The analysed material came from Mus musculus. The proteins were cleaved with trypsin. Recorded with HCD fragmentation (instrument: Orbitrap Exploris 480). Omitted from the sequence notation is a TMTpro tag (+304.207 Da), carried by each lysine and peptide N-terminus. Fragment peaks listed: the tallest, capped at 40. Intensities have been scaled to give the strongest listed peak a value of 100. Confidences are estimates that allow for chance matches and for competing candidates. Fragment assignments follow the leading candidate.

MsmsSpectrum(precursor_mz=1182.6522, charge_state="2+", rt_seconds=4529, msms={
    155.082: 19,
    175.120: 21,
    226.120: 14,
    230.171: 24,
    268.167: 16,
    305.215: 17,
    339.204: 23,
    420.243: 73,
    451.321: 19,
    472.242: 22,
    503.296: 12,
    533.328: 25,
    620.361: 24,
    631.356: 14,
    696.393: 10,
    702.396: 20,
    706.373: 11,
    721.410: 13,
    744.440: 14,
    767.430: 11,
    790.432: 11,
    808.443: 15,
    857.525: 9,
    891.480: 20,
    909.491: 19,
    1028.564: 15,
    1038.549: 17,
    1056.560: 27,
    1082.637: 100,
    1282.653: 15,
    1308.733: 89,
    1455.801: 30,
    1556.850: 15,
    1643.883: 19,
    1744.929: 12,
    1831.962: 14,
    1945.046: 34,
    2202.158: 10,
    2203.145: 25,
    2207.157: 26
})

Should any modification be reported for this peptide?
No, none.

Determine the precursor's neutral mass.
2363.290 Da, obtained as 2 × (m/z − 1.00728).

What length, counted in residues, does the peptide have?
It contains 18 residues.

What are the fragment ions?
m/z 175.120: y1
m/z 226.120: PQ internal
m/z 305.215: intact tag
m/z 339.204: PQL internal
m/z 420.243: b1
m/z 503.296: y4
m/z 533.328: b2
m/z 620.361: b3
m/z 631.356: y5
m/z 721.410: b4
m/z 744.440: y6
m/z 790.432: b5-H2O
m/z 808.443: b5
m/z 857.525: y7
m/z 891.480: b6-H2O
m/z 909.491: b6
m/z 1028.564: a7
m/z 1038.549: b7-H2O
m/z 1056.560: b7
m/z 1082.637: y9
m/z 1282.653: b9
m/z 1308.733: y11
m/z 1455.801: y12
m/z 1556.850: y13
m/z 1643.883: y14
m/z 1744.929: y15
m/z 1831.962: y16
m/z 1945.046: y17

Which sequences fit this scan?
DLSTSTFPEPQLLQSIQR, 99%

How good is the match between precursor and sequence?
Calculated m/z: 1182.6401; error: +10.2 ppm.